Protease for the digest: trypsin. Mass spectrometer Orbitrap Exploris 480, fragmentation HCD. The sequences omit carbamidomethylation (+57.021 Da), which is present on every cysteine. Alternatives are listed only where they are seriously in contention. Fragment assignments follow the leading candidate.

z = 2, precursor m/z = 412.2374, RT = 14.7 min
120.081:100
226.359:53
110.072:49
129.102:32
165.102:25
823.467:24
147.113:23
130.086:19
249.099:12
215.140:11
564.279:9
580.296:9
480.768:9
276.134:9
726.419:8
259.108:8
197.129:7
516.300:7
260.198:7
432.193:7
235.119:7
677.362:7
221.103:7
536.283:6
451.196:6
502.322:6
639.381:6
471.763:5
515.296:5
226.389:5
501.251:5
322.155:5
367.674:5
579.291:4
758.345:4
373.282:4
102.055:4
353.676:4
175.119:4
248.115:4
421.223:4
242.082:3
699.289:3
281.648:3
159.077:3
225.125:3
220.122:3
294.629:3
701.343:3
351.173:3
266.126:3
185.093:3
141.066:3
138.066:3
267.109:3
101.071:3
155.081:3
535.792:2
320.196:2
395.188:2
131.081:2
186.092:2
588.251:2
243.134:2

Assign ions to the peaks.
147.113 -> y1, 260.198 -> y2, 373.282 -> y3, 502.322 -> y4, 639.381 -> y5, 320.196 -> y5++, 726.419 -> y6, 185.093 -> b2, 322.155 -> b3, 451.196 -> b4, 564.279 -> b5, 677.362 -> b6, 129.102 -> y1-H2O, 130.086 -> y1-NH3, 536.283 -> a5, 823.467 -> precursor, 102.055 -> imm(E), 110.072 -> imm(H)

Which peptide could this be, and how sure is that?
1. PSHELLK, 0.99

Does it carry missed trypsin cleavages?
Count: 0.

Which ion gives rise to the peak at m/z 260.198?
Peak at m/z 260.198, assigned y2: the last 2 residues (LK), charge 1+.